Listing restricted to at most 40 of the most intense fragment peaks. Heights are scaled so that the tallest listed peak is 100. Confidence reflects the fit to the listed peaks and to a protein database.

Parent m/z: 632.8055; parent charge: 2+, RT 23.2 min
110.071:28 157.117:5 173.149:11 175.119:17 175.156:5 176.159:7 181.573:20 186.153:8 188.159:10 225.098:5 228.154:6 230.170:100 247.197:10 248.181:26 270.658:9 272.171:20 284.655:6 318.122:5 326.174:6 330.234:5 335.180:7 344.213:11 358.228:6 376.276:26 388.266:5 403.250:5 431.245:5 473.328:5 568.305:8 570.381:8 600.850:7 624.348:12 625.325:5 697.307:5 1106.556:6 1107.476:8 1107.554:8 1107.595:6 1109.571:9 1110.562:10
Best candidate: [+229.1629]-NSHTFNC[+57.0215]R
Confidence: 99%
Also possible: nothing close
Molecular formula: C49[13C]4H82N17[15N]O16S
Monoisotopic mass: 1263.5981 Da
Matched intensity: 42%
Cleavages seen: 5 of 7
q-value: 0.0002
Species: Mus musculus
Measured neutral mass: 1263.596 Da
Peak annotations: 175.119 [y1]; 697.307 [y5]; 344.213 [b1]; 431.245 [b2]; 568.305 [b3]; 335.180 [b4(2+)]; 318.122 [y2-17]; 326.174 [b4-18(2+)]; 403.250 [a2]; 110.071 [H immonium]; 230.170 [whole tag]

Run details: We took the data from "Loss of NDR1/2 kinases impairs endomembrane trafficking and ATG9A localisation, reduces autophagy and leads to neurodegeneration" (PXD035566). Sample: Mus musculus. Sample details: strain: C57BL/6J background; material: hippocampus; time: postnatal day 20; extract: total proteome (phospho-enrichment flow-through), high-pH reversed-phase fraction; tmt mix: 5 control and 5 Ndr1/2 double knockout hippocampi; fraction: high-pH fraction 4. Digestion: trypsin. The instrument in this experiment was Orbitrap Eclipse; ions were fragmented by HCD.